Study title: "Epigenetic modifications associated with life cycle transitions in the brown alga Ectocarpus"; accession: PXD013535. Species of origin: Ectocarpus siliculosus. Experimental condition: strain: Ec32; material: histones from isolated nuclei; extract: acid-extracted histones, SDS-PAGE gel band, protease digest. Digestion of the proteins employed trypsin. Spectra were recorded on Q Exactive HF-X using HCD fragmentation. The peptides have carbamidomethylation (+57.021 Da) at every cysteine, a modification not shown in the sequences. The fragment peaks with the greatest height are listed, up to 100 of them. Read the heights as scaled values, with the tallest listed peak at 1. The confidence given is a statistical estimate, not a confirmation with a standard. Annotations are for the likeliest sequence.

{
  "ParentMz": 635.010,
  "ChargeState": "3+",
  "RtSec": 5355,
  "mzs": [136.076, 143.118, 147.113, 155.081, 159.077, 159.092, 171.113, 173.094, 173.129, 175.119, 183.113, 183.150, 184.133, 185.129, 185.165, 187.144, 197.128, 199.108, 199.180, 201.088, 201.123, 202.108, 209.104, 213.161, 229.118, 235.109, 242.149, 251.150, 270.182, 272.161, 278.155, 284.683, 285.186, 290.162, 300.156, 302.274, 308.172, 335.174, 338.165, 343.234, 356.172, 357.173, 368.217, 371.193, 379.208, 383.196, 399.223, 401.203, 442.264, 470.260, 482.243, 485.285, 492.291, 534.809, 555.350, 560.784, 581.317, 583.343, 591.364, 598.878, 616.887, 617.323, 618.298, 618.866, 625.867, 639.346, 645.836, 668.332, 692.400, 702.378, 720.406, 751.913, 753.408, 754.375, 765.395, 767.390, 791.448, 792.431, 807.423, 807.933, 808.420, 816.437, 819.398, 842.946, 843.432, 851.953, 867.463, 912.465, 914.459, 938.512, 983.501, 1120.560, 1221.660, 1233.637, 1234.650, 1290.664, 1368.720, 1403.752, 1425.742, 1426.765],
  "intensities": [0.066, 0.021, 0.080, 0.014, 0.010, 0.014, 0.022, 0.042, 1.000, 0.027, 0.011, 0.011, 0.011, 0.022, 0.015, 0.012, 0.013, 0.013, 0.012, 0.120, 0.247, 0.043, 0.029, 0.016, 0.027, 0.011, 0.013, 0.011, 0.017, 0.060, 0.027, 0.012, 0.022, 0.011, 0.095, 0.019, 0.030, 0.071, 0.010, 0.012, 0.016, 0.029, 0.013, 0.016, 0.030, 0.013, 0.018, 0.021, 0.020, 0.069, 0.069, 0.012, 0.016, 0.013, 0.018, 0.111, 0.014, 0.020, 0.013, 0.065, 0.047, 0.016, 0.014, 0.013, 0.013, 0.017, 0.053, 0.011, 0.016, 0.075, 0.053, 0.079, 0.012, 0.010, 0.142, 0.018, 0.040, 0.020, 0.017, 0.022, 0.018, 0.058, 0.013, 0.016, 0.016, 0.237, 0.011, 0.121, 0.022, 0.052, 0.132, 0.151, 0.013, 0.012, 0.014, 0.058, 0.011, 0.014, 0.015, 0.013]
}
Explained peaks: 143.118 internal LG-CO, 147.113 y1, 171.113 internal LG, 173.094 internal AE-CO, 173.129 a2, 183.113 b2-H2O, 185.129 internal IA, 185.165 internal VL-CO, 201.088 internal AE, 201.123 b2, 209.104 internal HA, 213.161 internal VL, 229.118 internal EV, 251.150 internal IH, 270.182 internal VLG, 272.161 b3, 278.155 y2, 300.156 internal AEV, 308.172 internal GIH, 335.174 y3, 356.172 internal HAF, 379.208 internal GIHA, 399.223 internal EVLG, 401.203 b4, 482.243 y4, 560.784 y10++, 581.317 y5, 617.323 y11++, 645.836 y12++, 702.378 y13++, 751.913 y14++, 765.395 y7, 807.423 y15-H2O++, 816.437 y15++, 842.946 y16-H2O++, 843.432 y16-NH3++, 851.953 y16++, 912.465 y8, 983.501 y9, 1120.560 y10, 1233.637 y11, 1234.650 y11 13C, 1290.664 y12, 1403.752 y13
Rank 1: SIAEVLGIHAFPSVFGMK
Estimated confidence: 0.99
Also possible: none
Calculated monoisotopic mass: 1902.0073 Da | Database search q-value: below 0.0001 | Taxon: Ectocarpus siliculosus | Residues the ladder does not order: S1-I2, P12-S13